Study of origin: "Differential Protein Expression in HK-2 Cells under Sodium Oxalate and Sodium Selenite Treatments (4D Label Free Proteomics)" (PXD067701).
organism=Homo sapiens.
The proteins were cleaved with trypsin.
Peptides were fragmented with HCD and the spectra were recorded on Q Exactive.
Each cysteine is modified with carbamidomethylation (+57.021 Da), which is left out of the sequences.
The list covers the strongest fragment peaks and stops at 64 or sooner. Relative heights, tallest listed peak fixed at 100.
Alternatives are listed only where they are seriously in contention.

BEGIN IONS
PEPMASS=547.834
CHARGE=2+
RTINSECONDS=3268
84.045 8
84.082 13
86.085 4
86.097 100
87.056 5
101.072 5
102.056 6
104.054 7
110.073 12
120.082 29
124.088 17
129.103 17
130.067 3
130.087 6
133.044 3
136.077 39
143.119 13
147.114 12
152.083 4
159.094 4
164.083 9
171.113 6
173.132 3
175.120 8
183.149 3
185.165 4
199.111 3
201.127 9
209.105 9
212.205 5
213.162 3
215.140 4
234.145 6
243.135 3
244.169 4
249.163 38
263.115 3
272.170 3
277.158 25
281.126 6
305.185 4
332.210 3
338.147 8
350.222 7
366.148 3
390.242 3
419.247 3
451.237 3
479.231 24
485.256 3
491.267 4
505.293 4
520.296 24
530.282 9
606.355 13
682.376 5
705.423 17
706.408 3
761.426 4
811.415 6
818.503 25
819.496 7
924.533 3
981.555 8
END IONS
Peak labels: 147.114 y1+ | 234.145 y2+ | 305.185 y3+ | 505.293 y5+ | 606.355 y6+ | 705.423 y7+ | 818.503 y8+ | 981.555 y9+ | 277.158 b2+ | 390.242 b3+ | 129.103 y1-H2O+ | 130.087 y1-NH3+ | 249.163 a2+ | 173.132 internal VT-CO | 185.165 internal LV-CO | 201.127 internal VT | 213.162 internal LV | 84.082 immonium K-NH3 | 86.097 immonium L/I | 136.077 immonium Y
Proposed sequence: IYLVTSLASK, firm
Mods: none | Formula: C51H87N11O15 | Theoretical neutral mass: 1093.6383 Da | Cleavages seen: 8 of 9 | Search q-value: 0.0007 | From protein: Exportin-2 (CSE1L, P55060) | Neutral mass: 1093.653 Da | Cleavage: one end was not made by the enzyme